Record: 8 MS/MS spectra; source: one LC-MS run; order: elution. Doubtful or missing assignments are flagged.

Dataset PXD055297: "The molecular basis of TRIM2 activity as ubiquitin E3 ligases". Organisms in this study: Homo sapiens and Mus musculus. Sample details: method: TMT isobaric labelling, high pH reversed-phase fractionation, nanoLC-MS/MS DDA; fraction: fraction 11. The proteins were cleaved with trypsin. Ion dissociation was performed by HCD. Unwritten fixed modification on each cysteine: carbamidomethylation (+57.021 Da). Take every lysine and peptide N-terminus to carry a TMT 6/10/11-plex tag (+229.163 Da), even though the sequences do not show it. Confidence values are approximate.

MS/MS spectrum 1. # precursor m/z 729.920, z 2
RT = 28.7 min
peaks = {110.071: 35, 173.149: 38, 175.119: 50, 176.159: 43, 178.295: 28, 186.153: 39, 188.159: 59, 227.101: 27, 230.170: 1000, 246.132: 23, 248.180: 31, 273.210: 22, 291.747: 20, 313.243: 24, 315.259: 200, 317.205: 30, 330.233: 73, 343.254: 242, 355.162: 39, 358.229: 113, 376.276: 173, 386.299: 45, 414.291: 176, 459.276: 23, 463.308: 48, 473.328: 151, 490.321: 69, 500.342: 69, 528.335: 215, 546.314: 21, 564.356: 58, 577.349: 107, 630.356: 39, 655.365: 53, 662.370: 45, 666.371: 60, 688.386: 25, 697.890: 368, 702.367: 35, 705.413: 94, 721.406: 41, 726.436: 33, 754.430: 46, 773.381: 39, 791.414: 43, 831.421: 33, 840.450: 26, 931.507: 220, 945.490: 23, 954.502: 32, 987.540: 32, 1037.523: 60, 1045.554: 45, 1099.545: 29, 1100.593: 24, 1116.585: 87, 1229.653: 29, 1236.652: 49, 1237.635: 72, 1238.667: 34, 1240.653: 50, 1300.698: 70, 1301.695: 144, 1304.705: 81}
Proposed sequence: IANPEQSNK (confidence 0.99)
Labelled peaks:
m/z 230.170: tag ion
m/z 343.254: b1
m/z 931.507: y6
m/z 528.335: b3
m/z 315.259: a1
m/z 414.291: b2
m/z 376.276: y1
m/z 577.349: y3
m/z 705.413: y4
m/z 1116.585: y8
m/z 490.321: y2
m/z 500.342: a3
m/z 754.430: b5
m/z 1045.554: y7
m/z 386.299: a2
m/z 721.406: precursor-NH3++
m/z 355.162: int. PEQ
m/z 726.436: a5
m/z 688.386: y4-NH3

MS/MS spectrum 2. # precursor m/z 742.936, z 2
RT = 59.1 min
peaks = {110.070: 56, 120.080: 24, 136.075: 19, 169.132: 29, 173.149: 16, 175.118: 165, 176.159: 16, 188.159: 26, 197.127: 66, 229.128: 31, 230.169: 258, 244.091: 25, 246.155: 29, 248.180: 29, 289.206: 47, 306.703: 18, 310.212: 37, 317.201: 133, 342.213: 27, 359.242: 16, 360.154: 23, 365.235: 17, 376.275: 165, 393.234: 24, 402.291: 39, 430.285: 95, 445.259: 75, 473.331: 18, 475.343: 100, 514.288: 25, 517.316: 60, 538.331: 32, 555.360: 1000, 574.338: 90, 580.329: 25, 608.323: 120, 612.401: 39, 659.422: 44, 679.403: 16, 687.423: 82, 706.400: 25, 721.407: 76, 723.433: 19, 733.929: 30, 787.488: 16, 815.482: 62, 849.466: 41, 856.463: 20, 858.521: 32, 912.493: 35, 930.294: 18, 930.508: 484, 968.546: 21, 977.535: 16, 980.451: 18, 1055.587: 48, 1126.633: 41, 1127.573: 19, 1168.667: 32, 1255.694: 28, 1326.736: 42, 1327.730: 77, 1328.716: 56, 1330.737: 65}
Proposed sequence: SLSGLQDPVIAR (confidence 0.99)
Labelled peaks:
m/z 555.360: y5
m/z 930.508: b7
m/z 230.169: tag ion
m/z 175.118: y1
m/z 317.201: b1
m/z 430.285: b2
m/z 574.338: b4
m/z 687.423: b5
m/z 197.127: int. PV
m/z 815.482: b6
m/z 517.316: b3
m/z 1055.587: y10
m/z 289.206: a1
m/z 1126.633: b9
m/z 402.291: a2
m/z 310.212: int. PVI
m/z 912.493: b7-H2O
m/z 538.331: y5-NH3
m/z 1168.667: y11
m/z 229.128: y2-NH3
m/z 733.929: precursor-H2O++
m/z 246.155: y2
m/z 169.132: int. PV-CO
m/z 342.213: y3-NH3
m/z 244.091: int. QD
m/z 968.546: y9
m/z 359.242: y3
m/z 787.488: a6

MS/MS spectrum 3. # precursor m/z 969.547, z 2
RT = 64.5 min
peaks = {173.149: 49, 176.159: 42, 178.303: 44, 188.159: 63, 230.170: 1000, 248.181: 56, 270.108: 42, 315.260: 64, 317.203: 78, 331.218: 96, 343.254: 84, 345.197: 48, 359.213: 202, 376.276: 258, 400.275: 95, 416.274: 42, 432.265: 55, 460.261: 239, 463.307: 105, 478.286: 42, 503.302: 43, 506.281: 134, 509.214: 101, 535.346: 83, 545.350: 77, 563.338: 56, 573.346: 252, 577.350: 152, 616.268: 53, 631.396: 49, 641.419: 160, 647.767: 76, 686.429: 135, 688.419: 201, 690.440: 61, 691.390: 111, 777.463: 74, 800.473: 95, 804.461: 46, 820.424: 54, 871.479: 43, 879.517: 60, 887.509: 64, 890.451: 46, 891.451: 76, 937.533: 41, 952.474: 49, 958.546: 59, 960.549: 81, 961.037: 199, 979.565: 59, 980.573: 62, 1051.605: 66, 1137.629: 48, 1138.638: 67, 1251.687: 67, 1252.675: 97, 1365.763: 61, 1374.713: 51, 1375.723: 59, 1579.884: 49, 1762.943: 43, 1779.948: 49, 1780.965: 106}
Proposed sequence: ETLLNSATTSLNSK selected as M+1 (confidence 0.90)
Labelled peaks:
m/z 230.170: tag ion
m/z 376.276: y1
m/z 573.346: b3
m/z 460.261: b2
m/z 359.213: b1
m/z 577.350: y3
m/z 686.429: b4
m/z 463.307: y2
m/z 331.218: a1
m/z 800.473: b5
m/z 960.549: precursor-NH3++
m/z 545.350: a3
m/z 777.463: y5
m/z 1138.638: y9 M+1
m/z 1251.687: y10
m/z 887.509: b6
m/z 980.573: y7 M+1
m/z 690.440: y4
m/z 958.546: b7
m/z 979.565: y7
m/z 432.265: a2
m/z 1137.629: y9

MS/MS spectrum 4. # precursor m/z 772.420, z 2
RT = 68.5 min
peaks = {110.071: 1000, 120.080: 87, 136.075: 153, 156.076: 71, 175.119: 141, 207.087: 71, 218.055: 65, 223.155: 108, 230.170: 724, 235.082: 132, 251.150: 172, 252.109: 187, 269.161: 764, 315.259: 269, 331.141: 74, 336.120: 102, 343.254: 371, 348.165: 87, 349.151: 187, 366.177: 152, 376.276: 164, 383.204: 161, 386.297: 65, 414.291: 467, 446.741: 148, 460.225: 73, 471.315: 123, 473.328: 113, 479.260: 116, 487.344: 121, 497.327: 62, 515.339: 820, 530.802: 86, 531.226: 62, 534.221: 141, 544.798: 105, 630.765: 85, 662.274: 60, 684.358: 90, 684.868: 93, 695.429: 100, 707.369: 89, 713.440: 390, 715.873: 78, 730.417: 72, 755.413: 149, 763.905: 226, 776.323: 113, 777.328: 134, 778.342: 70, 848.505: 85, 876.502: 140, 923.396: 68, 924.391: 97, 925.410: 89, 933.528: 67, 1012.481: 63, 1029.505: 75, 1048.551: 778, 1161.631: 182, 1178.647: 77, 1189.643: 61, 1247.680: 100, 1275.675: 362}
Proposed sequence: LATPTYGDLNHL (confidence 0.99)
Labelled peaks:
m/z 110.071: H immonium
m/z 515.339: b3
m/z 1048.551: b8
m/z 269.161: y2
m/z 230.170: tag ion
m/z 414.291: b2
m/z 713.440: b5
m/z 343.254: b1
m/z 1275.675: b10
m/z 315.259: a1
m/z 763.905: precursor-NH3++
m/z 252.109: int. NH
m/z 1161.631: b9
m/z 251.150: y2-H2O
m/z 383.204: y3
m/z 136.075: Y immonium
m/z 366.177: y3-NH3
m/z 534.221: int. PTYGD
m/z 876.502: b6
m/z 487.344: a3
m/z 479.260: y4-NH3
m/z 336.120: int. YGD
m/z 695.429: b5-H2O
m/z 1247.680: a10
m/z 848.505: a6
m/z 1029.505: y9
m/z 933.528: b7
m/z 386.297: a2
m/z 1012.481: y9-NH3
m/z 497.327: b3-H2O

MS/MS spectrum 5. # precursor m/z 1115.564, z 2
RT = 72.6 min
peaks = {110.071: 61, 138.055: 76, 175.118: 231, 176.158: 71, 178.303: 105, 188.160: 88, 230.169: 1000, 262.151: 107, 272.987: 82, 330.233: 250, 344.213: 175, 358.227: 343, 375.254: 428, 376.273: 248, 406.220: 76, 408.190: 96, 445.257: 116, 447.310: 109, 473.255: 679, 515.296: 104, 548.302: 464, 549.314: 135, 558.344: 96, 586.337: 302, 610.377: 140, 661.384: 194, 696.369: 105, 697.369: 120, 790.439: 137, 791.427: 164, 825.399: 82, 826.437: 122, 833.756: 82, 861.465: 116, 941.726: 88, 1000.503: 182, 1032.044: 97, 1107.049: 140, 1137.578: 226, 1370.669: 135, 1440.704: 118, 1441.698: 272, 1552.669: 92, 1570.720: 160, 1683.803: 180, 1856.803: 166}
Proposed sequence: QW(kyn)LEASSQLEEASIYSR (confidence 0.90)
Labelled peaks:
m/z 230.169: tag ion
m/z 548.302: b2
m/z 358.227: b1
m/z 330.233: a1
m/z 175.118: y1
m/z 661.384: b3
m/z 1107.049: precursor-NH3++
m/z 790.439: b4
m/z 1440.704: y13
m/z 861.465: b5
m/z 262.151: y2
m/z 696.369: y6
m/z 408.190: y3-NH3
m/z 825.399: y7

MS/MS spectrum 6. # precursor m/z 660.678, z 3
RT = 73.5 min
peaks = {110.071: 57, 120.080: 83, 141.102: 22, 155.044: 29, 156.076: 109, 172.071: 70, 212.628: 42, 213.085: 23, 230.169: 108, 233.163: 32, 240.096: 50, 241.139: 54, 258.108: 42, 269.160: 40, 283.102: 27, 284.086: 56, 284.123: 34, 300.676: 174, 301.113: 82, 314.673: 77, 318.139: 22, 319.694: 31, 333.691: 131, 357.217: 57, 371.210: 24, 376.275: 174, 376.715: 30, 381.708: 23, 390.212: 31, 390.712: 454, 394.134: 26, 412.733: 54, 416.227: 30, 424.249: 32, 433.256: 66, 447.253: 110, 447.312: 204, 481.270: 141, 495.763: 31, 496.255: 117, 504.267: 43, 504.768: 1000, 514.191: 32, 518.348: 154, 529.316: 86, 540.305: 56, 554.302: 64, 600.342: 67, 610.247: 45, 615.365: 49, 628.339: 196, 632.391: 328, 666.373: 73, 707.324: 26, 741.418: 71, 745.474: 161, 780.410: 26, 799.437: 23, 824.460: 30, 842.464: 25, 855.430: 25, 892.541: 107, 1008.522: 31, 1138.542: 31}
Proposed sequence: GHGFITPADGGPDIFLH (confidence 0.99)
Labelled peaks:
m/z 628.339: b4
m/z 481.270: b3
m/z 156.076: y1
m/z 230.169: tag ion
m/z 529.316: y4
m/z 120.080: F immonium
m/z 301.113: int. ADGG
m/z 314.673: b4++
m/z 741.418: b5
m/z 600.342: a4
m/z 110.071: H immonium
m/z 241.139: b3++
m/z 412.733: b6-H2O++
m/z 212.628: b2++
m/z 269.160: y2
m/z 284.123: int. PAD
m/z 424.249: b2
m/z 1138.542: y11
m/z 416.227: y3
m/z 824.460: b6-H2O
m/z 855.430: y8
m/z 842.464: b6
m/z 371.210: b5++

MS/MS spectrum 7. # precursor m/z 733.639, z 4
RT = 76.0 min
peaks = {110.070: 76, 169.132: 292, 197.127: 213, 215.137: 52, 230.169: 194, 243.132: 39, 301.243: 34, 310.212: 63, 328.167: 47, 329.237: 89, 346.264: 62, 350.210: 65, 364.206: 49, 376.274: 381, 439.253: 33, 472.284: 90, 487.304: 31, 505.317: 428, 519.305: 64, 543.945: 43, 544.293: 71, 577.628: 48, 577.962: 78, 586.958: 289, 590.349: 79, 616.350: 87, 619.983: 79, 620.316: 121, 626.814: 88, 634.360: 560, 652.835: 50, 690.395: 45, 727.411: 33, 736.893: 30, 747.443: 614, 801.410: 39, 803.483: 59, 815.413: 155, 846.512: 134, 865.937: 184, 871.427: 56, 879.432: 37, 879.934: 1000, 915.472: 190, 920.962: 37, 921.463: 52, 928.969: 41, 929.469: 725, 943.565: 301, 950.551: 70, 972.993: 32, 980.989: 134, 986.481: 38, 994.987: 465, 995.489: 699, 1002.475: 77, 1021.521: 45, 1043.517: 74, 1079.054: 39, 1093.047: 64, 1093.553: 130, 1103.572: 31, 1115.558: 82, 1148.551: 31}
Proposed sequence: VW(kyn)AHYEERPVEEVMPVLEEK (confidence 0.90)
Labelled peaks:
m/z 879.934: b12++
m/z 929.469: b13++
m/z 995.489: b14++ M+1
m/z 747.443: y4
m/z 634.360: y3
m/z 994.987: b14++
m/z 505.317: y2
m/z 376.274: y1
m/z 943.565: y6
m/z 169.132: int. PV-CO
m/z 586.958: b12+++
m/z 197.127: int. PV
m/z 230.169: tag ion
m/z 815.413: b11++
m/z 846.512: y5
m/z 1093.553: b16++ M+1
m/z 620.316: b13+++ M+1
m/z 472.284: y6++
m/z 329.237: b1
m/z 616.350: y3-H2O
m/z 590.349: b3
m/z 619.983: b13+++
m/z 110.070: H immonium
m/z 1043.517: b15++
m/z 1093.047: b16++
m/z 310.212: int. PVL
m/z 871.427: b12-NH3++
m/z 921.463: b13-NH3++ M+1
m/z 215.137: int. LE-CO
m/z 652.835: b8++
m/z 364.206: b4++
m/z 328.167: int. VMP
m/z 543.945: b11+++
m/z 243.132: int. LE
m/z 986.481: b14-NH3++
m/z 920.962: b13-NH3++
m/z 301.243: a1
m/z 439.253: int. PVLE
m/z 727.411: b4
m/z 487.304: y2-H2O
m/z 1148.551: b7

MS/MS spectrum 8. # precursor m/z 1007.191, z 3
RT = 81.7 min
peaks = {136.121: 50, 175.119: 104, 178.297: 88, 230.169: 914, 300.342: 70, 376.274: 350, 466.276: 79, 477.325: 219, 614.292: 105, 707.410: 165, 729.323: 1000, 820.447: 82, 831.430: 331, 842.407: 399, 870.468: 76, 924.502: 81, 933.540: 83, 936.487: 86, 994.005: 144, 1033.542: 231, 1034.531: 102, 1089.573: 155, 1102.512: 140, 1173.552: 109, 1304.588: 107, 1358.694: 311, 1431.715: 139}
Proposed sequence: N(-nh3)GTEDLPYAMKPIDYYTETK (confidence 0.70)
Labelled peaks:
m/z 729.323: b5
m/z 230.169: tag ion
m/z 842.407: b6
m/z 376.274: y1
m/z 831.430: b11++
m/z 1358.694: y9
m/z 1033.542: y6
m/z 477.325: y2
m/z 707.410: y4
m/z 1089.573: y14++
m/z 994.005: b14++
m/z 1102.512: b8
m/z 1173.552: b9
m/z 1304.588: b10
m/z 614.292: b4
m/z 936.487: b13++
m/z 820.447: int. PYAMK
m/z 870.468: y5